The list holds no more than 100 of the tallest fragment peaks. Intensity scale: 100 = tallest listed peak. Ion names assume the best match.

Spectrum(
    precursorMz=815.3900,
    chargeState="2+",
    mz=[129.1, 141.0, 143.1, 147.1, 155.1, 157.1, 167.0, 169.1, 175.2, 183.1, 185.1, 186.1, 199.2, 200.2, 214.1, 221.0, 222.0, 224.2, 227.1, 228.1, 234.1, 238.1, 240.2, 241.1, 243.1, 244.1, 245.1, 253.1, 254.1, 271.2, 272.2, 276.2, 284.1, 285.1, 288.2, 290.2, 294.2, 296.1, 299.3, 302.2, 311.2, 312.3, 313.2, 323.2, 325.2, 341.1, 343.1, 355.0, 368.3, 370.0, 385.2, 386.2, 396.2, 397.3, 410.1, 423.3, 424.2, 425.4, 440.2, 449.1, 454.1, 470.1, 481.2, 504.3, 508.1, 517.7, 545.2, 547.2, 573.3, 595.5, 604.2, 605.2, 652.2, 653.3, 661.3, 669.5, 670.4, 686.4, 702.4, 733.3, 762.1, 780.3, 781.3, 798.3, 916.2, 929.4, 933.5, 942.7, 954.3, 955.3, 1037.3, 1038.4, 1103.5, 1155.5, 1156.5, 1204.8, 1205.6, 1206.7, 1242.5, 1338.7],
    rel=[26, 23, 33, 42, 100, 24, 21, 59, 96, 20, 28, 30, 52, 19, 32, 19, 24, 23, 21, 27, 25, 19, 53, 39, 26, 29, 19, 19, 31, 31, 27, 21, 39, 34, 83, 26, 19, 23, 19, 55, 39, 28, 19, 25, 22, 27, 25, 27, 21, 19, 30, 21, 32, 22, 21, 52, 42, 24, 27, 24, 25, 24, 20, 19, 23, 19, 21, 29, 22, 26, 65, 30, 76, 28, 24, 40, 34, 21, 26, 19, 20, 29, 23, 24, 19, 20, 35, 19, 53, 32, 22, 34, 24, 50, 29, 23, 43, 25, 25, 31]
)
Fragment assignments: 157.1 = y(1)-H2O+ | 175.2 = y(1)+ | 228.1 = b(2)+ | 254.1 = y(2)-H2O+ | 368.3 = y(3)-NH3+ | 385.2 = y(3)+ | 504.3 = y(4)-H2O+ | 669.5 = y(5)+ | 933.5 = y(7)+
Rank 1: ARKPPM[Oxidation]S[Phospho]PM[Oxidation]HLPR
Estimated probability: 0.70

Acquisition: The sample derives from Mus musculus. The data come from Orbitrap Fusion Lumos. Fragment tolerance: 0.5 m/z.